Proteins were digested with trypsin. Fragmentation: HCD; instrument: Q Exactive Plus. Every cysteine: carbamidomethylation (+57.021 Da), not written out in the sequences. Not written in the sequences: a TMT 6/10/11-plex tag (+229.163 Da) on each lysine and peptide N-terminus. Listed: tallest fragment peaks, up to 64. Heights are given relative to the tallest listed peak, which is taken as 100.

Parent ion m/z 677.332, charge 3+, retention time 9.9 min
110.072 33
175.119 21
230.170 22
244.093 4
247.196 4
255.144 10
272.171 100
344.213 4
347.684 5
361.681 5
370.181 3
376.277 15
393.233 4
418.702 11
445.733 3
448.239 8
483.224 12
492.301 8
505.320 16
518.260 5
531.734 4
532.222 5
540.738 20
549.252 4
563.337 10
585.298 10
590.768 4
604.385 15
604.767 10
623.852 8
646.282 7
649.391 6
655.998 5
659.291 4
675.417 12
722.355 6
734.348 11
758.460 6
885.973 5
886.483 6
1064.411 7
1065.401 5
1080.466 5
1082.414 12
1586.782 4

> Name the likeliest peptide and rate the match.
W(+31.99)HHNEDQM(+15.99)AVEK
Probability correct: 90%

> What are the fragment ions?
Imm-H at 110.072; cleaved tag at 230.170; b6++ at 540.738; y2 at 505.320; y3 at 604.385; y1 at 376.277; y4 at 675.417; b5++ at 483.224; b4++ at 418.702; b2 at 585.298; b7++ at 604.767; b1 at 448.239; y5-CH4SO at 758.460; b3 at 722.355; prec-CH4SO+++ at 655.998; b6-NH3++ at 532.222; b3++ at 361.681; b6 at 1080.466; b6-H2O++ at 531.734